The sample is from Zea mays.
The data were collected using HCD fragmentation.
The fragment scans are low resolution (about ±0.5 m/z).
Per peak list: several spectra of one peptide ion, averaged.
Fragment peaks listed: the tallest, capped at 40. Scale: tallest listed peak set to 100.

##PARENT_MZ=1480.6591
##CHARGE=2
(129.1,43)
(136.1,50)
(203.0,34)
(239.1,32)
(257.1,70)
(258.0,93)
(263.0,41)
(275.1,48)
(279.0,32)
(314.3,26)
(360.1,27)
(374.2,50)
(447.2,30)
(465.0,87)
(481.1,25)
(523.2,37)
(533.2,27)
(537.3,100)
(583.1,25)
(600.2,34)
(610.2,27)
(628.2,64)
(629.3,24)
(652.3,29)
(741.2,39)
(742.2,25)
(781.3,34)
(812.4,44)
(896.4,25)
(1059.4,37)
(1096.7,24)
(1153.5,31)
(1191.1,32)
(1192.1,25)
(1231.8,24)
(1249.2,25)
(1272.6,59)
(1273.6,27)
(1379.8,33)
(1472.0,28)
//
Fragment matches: 129.1 y_1-H2O+, 136.1 immonium Y, 203.0 b_2+, 257.1 y_2-H2O+, 275.1 y_2+, 374.2 y_3+, 447.2 b_4-H2O+, 465.0 b_4+, 537.3 y_4+, 610.2 b_5-H2O+, 628.2 b_5+, 629.3 b_5+ iso1, 652.3 y_5+, 741.2 b_6+, 781.3 y_6+, 812.4 b_7+, 896.4 y_7+, 1059.4 y_8+, 1153.5 b_10+, 1272.6 y_11+, 1273.6 y_11+ iso1, 1379.8 y_23++
Candidate: SDFDYLAQNVYKEDGGVYDEDYVQK
Probability: 0.99
Mods: none | Bond coverage: 14 of 24 | Protein match: Polyamine oxidase 1 (MPAO1, O64411)